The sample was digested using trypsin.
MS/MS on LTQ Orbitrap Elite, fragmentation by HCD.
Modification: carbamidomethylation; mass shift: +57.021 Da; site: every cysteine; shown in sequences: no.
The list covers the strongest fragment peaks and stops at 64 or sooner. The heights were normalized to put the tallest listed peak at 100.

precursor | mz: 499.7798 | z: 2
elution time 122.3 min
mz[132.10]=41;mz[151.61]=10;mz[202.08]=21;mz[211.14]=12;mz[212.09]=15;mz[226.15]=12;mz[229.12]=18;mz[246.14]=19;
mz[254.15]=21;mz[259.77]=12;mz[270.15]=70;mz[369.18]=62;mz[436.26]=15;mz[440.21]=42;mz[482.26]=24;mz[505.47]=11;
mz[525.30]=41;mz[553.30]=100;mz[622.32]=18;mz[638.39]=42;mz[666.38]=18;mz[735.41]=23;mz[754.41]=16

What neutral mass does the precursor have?
997.545 Da. Working: subtract the proton mass 1.00728 from the m/z, then multiply by 2.

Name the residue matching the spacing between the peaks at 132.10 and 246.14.
With a residue mass of 114.04, asparagine (N) matches the gap of 114.04.

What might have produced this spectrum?
  LPGVDALSNI (very strong)

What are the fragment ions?
553.30 → b6
369.18 → internal-PGVD
638.39 → a7
440.21 → internal-PGVDA
132.10 → y1
482.26 → b5
735.41 → b8-H2O
254.15 → internal-PGV
246.14 → y2
229.12 → y2-NH3
666.38 → b7
211.14 → b2

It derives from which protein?
Phosphoglycerate kinase 1 (PGK1, P00558), residues 408 to 417.

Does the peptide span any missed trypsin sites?
Zero missed sites.

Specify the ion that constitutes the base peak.
The peak at m/z 553.30 is assigned to b6, which represents the first 6 residues (LPGVDA), charge 1+.